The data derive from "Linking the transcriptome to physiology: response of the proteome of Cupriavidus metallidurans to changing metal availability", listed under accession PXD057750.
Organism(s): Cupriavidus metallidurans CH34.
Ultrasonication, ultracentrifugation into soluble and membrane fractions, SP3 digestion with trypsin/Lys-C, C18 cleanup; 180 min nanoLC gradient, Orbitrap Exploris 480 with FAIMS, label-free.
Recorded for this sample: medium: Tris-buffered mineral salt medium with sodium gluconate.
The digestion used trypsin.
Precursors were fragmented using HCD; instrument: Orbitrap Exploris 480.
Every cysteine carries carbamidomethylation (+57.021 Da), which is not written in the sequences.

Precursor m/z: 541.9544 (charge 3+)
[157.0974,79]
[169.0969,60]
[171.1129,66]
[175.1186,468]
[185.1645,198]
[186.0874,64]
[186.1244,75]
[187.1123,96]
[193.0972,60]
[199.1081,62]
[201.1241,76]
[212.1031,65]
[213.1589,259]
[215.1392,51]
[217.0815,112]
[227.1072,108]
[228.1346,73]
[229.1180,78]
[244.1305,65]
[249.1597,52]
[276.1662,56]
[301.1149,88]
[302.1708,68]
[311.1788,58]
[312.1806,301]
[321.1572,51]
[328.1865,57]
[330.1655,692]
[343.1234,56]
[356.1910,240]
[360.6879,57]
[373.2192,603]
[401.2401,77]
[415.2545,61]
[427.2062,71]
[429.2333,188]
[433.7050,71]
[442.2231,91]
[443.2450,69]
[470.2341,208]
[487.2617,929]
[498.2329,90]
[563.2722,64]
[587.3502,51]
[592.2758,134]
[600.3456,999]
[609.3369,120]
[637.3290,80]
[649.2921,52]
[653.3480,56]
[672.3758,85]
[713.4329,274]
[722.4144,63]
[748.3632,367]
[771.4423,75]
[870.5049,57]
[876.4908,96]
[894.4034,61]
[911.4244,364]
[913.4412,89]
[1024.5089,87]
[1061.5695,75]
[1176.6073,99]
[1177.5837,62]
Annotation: 175.12 [y1 +R], 276.17 [y2 +T], 373.22 [y3 +P], 187.11 [y3(2+)], 487.26 [y4 +N], 244.13 [y4(2+)], 600.35 [y5 +L], 713.43 [y6 +L], 876.49 [y7 +Y], 1061.57 [y9 +GQ], 1176.61 [y10 +D], 157.10 [b2 +VG], 748.36 [b7], 911.42 [b8 +Y], 1024.51 [b9 +L], 356.19 [y3-NH3], 470.23 [y4-NH3], 894.40 [b8-NH3], 171.11 [int PT-CO], 186.09 [int GQ], 199.11 [int PT], 212.10 [int NP], 228.13 [int LN], 301.11 [int DGQ]
Ranking:
#1 VGYKDGQYLLNPTR 0.99
Modified residues: none
Elemental formula: C73H114N20O22
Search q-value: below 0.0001
Source protein: Polyribonucleotide nucleotidyltransferase (pnp, Q1LPW7)
Position in protein: 156-169
Organism: Cupriavidus metallidurans
Precursor neutral mass: 1622.841 Da